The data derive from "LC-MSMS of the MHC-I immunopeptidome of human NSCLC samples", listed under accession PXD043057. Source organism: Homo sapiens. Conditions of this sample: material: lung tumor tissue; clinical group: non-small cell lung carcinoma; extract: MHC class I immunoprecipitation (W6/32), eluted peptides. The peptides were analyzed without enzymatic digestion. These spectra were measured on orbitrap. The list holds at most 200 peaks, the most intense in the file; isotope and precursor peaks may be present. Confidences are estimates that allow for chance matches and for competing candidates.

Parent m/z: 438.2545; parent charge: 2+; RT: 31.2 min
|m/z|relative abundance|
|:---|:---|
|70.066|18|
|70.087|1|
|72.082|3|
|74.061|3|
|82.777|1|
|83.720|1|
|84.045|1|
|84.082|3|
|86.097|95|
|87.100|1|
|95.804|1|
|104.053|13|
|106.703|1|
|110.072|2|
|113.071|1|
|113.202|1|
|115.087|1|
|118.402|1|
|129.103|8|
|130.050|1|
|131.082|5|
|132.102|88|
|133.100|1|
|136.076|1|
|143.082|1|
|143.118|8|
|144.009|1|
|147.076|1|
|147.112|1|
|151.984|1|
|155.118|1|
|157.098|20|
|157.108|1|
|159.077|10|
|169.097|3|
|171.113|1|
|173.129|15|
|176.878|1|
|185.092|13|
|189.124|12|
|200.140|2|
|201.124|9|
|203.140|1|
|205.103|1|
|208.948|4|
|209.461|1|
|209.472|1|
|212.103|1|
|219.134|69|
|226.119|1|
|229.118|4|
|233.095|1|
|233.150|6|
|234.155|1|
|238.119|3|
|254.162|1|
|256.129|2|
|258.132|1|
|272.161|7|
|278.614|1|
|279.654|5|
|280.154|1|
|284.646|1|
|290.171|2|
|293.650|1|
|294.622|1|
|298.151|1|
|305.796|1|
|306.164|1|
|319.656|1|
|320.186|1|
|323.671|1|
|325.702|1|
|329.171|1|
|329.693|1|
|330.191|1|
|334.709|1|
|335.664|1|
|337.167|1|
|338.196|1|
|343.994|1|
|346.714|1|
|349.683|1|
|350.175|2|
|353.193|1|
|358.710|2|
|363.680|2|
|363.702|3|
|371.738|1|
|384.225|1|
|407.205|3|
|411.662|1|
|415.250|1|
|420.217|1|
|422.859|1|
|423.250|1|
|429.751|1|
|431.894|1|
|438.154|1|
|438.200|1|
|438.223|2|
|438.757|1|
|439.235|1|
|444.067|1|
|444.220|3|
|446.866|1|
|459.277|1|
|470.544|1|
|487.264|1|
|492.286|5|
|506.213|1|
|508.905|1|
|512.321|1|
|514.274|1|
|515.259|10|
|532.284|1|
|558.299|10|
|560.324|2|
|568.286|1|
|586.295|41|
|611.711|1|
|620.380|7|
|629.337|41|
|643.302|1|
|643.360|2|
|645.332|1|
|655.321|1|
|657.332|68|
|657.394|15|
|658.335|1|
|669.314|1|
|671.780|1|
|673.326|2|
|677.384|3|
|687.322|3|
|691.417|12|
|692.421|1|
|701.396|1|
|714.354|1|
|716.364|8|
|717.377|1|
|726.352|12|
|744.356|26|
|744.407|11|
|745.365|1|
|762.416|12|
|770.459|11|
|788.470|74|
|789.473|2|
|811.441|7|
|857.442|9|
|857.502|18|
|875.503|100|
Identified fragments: {"132.102": "y1", "233.150": "y2", "492.286": "y4", "620.380": "y5", "691.417": "y6", "788.470": "y7", "185.092": "b2", "256.129": "b3", "384.225": "b4", "512.321": "b5", "643.360": "b6", "744.407": "b7", "770.459": "y7-18", "238.119": "b3-18", "363.702": "b7-18^2", "157.098": "a2", "875.503": "precursor", "459.277": "int(AKKM)", "70.066": "imm(P)", "74.061": "imm(T)", "84.082": "imm(K-17)", "86.097": "imm(L/I)", "104.053": "imm(M)", "87.100": "imm(L/I) isotope", "234.155": "y2 isotope", "692.421": "y6 isotope", "789.473": "y7 isotope"}
First choice: SPAKKMTL, 99%
Mass error: -0.2 ppm; Matched intensity: 48%; Bond coverage: 7 of 7; Protein match: Forkhead box protein J2 (FOXJ2, Q9P0K8); Organism: Homo sapiens; Neutral mass: 874.494 Da